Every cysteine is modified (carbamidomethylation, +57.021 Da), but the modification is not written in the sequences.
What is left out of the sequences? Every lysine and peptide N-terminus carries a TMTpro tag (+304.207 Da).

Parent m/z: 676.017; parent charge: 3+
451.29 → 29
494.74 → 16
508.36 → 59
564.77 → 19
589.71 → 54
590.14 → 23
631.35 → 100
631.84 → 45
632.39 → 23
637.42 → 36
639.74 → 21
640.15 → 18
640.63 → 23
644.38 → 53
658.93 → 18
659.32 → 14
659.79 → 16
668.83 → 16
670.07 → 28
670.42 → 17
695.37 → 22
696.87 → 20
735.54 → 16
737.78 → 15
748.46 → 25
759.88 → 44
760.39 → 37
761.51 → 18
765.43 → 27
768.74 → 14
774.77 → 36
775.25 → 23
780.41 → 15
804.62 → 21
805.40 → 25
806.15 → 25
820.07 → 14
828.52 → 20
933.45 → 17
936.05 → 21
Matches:
* LCLHCSADQEGK - 99%
PTMs: only the fixed ones
Formula: C72[13C]14H142N20[15N]4O27S2
Calculated monoisotopic mass: 2025.0269 Da
Share of listed intensity explained: 39%
Bond coverage: 6 of 11
Protein's organism: Macaca mulatta
Peak annotations:
m/z 451.29: y1
m/z 494.74: b5^2+
m/z 508.36: y2
m/z 564.77: b7-18^2+
m/z 631.35: b8^2+
m/z 637.42: y3
m/z 670.07: precursor-18^3+
m/z 695.37: b9^2+
m/z 748.46: y4-17
m/z 759.88: b10^2+
m/z 765.43: y4
m/z 828.52: b4

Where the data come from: The sample comes from Macaca mulatta. Sample details: run type: fraction series; material: seminal fluid; mixed conditions: pre-THC, moderate THC, heavy THC and post-discontinuation samples plus pooled reference. Protease: trypsin. Source instrument: Orbitrap Fusion. Fragment tolerance: 0.5 m/z.